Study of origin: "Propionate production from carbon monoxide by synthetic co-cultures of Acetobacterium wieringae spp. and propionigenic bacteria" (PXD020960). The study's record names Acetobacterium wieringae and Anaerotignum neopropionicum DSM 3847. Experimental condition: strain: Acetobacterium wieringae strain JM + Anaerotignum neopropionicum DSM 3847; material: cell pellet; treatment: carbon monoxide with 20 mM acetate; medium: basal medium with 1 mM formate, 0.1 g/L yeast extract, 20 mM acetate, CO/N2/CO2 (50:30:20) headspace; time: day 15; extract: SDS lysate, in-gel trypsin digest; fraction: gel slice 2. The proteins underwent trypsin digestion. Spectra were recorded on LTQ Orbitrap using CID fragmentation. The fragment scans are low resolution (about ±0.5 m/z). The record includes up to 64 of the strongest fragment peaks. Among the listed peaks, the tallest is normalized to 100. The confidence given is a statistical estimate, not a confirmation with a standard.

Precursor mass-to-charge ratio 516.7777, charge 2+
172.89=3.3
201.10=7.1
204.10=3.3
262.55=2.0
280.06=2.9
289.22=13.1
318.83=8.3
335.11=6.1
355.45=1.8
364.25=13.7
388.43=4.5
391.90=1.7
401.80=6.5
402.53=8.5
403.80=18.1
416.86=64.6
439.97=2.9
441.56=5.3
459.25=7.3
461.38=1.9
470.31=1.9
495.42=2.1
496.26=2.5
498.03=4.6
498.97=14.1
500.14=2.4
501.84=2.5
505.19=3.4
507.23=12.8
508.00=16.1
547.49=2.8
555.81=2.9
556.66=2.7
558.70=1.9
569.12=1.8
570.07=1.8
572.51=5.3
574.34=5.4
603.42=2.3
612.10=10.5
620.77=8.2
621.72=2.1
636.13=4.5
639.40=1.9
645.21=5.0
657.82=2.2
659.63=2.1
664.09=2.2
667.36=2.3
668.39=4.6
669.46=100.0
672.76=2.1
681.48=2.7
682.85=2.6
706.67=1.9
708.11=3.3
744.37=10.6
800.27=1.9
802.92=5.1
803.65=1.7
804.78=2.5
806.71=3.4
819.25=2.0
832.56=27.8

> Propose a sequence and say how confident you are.
AEYPIAVNR (0.99)

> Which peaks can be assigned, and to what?
201.10 b2, 289.22 y2, 364.25 b3, 416.86 y7(2+), 459.25 y4, 508.00 precursor-H2O(2+), 574.34 b5, 669.46 y6, 744.37 b7, 832.56 y7

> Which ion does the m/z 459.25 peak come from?
m/z: 459.25 | Ion: y4 | Description: the last 4 residues (AVNR), charge 1+

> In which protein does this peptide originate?
NADH-quinone oxidoreductase subunit NuoF (hndC_1, A0A1F2PMM4, Acetobacterium wieringae), residues 240 to 248 (shared; other genes: 1).